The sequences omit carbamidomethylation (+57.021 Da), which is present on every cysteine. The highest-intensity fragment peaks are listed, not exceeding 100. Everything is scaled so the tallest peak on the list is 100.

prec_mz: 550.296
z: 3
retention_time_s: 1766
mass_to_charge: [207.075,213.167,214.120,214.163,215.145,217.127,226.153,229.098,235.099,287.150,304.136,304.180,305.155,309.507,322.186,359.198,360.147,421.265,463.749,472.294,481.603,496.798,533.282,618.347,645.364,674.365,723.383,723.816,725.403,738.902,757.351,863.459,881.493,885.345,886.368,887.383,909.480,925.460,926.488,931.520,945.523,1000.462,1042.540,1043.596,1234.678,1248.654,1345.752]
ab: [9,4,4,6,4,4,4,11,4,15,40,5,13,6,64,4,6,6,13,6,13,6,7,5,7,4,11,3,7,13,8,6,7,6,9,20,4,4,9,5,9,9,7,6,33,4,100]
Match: FRPSGGAPRPPPKPMG
Confidence in the match: good
Other contenders: none in contention
Calculated monoisotopic mass: 1647.8668 Da
Explained intensity: 39%
Backbone bonds with an ion: 4 of 15
Fragment annotation:
1345.752  b13
304.136  y3
287.150  b2-NH3
305.155  y6-NH3^2
463.749  b9^2
723.383  y7
926.488  b9
304.180  b2
909.480  b9-NH3
1248.654  y13

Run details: The sample material stems from Oncorhynchus mykiss. Posterior intestinal mucosa scraped, pooled from 3 fish, lysed in urea/thiourea/CHAPS buffer, FASP digestion with trypsin/Lys-C, iRT peptides spiked; microflow C18 LC on TripleTOF 5600+, information-dependent acquisition (Top-40) for library, SWATH for quantification. Digestion protease: trypsin. The mass spectrometer was TripleTOF 5600.